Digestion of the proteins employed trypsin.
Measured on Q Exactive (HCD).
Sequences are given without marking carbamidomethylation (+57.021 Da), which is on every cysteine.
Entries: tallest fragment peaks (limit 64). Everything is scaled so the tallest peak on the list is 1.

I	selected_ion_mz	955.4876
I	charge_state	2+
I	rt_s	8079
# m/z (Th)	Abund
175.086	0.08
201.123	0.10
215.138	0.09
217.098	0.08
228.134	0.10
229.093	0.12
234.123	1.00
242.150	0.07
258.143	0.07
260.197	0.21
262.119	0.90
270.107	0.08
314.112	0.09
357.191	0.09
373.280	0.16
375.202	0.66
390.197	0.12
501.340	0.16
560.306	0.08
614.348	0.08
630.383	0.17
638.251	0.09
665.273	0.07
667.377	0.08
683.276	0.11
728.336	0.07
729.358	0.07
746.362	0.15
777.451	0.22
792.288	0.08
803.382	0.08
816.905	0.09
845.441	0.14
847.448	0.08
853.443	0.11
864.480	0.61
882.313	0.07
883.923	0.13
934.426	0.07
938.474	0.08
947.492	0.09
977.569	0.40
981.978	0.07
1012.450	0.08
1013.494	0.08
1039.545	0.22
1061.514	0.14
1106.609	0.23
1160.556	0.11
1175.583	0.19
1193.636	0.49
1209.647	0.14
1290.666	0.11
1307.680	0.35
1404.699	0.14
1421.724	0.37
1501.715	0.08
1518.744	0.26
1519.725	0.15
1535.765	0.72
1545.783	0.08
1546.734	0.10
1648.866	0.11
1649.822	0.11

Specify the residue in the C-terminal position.
It is lysine (K).

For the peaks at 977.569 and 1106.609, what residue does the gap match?
The peaks are 129.040 apart, matching glutamate (E) with residue mass 129.043.

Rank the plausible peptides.
  NFINNNSELSFEQLLK, firm

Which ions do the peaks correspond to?
a2 = 234.12, b2 = 262.12, y13 = 1535.77, b3 = 375.20, y7 = 864.48, y10 = 1193.64, y8 = 977.57, y12 = 1421.72, y11 = 1307.68, y13-NH3 = 1518.74, y9 = 1106.61, y6 = 777.45, y2 = 260.20, y5 = 630.38, y4 = 501.34, y3 = 373.28, y12-NH3 = 1404.70, internal-NN = 229.09, y14 = 1648.87, y11-NH3 = 1290.67, internal-IN = 228.13, internal-LS = 201.12, b3-H2O = 357.19, y7-NH3 = 847.45, internal-QL = 242.15